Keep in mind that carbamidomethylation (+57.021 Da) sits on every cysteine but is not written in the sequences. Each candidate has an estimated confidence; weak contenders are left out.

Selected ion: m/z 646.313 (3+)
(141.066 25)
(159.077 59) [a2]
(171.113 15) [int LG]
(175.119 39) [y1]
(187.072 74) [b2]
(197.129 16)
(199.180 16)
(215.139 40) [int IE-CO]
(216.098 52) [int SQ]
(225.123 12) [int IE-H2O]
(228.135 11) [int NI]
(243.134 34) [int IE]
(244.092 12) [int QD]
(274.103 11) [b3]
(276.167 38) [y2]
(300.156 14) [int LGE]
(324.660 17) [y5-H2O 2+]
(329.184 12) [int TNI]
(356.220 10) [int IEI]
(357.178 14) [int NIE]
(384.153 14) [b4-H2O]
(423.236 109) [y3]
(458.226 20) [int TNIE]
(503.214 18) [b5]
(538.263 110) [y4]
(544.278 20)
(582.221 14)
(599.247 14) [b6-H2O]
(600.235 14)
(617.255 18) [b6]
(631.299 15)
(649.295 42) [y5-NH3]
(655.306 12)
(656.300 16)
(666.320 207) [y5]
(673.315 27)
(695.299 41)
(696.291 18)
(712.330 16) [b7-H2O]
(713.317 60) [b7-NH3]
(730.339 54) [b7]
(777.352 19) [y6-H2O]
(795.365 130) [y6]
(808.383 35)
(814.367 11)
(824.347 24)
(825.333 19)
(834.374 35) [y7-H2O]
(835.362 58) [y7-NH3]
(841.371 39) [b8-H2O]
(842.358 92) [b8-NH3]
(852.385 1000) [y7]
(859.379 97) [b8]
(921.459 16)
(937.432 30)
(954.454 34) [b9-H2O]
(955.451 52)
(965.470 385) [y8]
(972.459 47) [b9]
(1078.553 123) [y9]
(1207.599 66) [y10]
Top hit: GESQTNIEILGEQDFTR (prob. 99%)
PTMs: none | Monoisotopic mass: 1935.9174 Da | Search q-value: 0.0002 | Precursor neutral mass: 1935.917 Da | Residues whose order the peaks leave open: G1-E2, Q4-T5

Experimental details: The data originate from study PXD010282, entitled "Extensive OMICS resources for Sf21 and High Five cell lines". Organisms in this study: Spodoptera frugiperda and Trichoplusia ni. Sample conditions: strain: High Five; material: cells; extract: tryptic peptides, high pH reversed-phase prefractionated; method: MaxQuant Andromeda peak list, HCD FTMS. Protein cleavage by trypsin. Processing: isotope clusters collapsed and converted to charge 1; other peaks left as measured.